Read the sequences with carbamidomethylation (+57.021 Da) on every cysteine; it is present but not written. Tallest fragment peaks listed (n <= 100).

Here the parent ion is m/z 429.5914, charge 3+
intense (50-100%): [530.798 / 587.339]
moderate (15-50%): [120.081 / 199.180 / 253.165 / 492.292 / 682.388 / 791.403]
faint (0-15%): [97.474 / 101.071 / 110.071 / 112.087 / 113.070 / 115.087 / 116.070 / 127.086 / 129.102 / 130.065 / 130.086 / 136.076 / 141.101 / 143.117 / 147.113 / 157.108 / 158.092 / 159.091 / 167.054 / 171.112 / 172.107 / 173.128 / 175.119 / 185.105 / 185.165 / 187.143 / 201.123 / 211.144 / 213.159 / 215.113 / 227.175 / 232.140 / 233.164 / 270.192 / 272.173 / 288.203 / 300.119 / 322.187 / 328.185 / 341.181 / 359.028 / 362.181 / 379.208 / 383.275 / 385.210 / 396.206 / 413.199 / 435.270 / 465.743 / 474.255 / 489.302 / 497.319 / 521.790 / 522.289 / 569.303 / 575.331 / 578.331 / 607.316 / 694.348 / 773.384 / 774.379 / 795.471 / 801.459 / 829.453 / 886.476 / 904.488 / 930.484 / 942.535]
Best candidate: IIIRPSDIFGR
How sure: confident, 99%
Elemental formula: C59H99N17O15
Precursor error: +1.3 ppm
Share of listed intensity explained: 73%
Bond coverage: 10 of 10
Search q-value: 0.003
Neutral mass: 1285.752 Da
Termini: one end was not made by the enzyme
Stretches of unproven order: none
Fragment matches: 530.798 (y9++) | 587.339 (y10++) | 199.180 (a2) | 791.403 (y7) | 492.292 (y4) | 120.081 (F immonium) | 175.119 (y1) | 795.471 (b7) | 379.208 (y3) | 270.192 (internal-IR) | 227.175 (b2) | 474.255 (y8++) | 158.092 (y1-NH3) | 112.087 (R-NH3 immonium) | 396.206 (y7++) | 215.113 (y2-NH3) | 383.275 (internal-IIR) | 232.140 (y2) | 465.743 (y8-NH3++) | 362.181 (y3-NH3) | 930.484 (y8-NH3) | 694.348 (y6) | 607.316 (y5) | 522.289 (y9-NH3++) | 300.119 (internal-PSD) | 521.790 (y9-H2O++) | 774.379 (y7-NH3) | 157.108 (y1-H2O) | 413.199 (internal-PSDI) | 578.331 (y10-H2O++) | 288.203 (b5-H2O++)

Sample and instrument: In terms of species, the sample is from Mus musculus. The sample: genotype: wild type. Digestion protease: trypsin. MS instrument: Q Exactive Plus | fragmentation: HCD.